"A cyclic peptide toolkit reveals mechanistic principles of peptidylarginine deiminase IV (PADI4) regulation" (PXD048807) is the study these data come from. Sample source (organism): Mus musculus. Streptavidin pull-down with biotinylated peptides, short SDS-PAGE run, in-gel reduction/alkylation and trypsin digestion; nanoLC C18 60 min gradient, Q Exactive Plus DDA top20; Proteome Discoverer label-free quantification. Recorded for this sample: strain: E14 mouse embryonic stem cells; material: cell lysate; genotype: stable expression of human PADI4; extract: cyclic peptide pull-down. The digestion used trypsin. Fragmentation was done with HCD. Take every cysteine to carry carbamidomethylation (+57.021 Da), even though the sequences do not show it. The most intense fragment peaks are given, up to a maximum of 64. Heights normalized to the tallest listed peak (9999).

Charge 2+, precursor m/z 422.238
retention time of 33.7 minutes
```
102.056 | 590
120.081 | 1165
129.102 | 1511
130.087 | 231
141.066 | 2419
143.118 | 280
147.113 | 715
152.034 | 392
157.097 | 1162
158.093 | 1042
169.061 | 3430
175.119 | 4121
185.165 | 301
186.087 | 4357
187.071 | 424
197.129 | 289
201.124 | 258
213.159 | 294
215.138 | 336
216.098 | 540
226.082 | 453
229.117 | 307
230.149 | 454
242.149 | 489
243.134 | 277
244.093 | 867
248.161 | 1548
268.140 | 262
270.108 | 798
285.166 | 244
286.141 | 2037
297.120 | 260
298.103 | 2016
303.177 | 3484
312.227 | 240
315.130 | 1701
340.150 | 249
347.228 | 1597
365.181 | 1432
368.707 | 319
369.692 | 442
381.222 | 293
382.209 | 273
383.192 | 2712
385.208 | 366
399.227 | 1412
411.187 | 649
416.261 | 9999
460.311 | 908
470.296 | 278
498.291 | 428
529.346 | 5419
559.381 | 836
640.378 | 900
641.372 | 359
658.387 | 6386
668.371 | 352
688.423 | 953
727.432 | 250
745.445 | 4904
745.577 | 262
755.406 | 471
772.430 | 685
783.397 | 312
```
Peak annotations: 175.119 y1, 303.177 y2, 416.261 y3, 529.346 y4, 658.387 y5, 772.430 y6, 186.087 b2, 315.130 b3, 285.166 y2-H2O, 640.378 y5-H2O, 755.406 y6-NH3, 169.061 b2-NH3, 297.120 b3-H2O, 298.103 b3-NH3, 411.187 b4-NH3, 158.093 a2, 215.138 internal EL-CO, 216.098 internal NE-CO, 226.082 internal NE-H2O, 242.149 internal LQ, 243.134 internal EL, 244.093 internal NE, 102.056 imm E
Proposed sequence: ANELLQR
Match confidence: possible
Competing matches: ANEILQR (possible)
Observed mass: 842.461 Da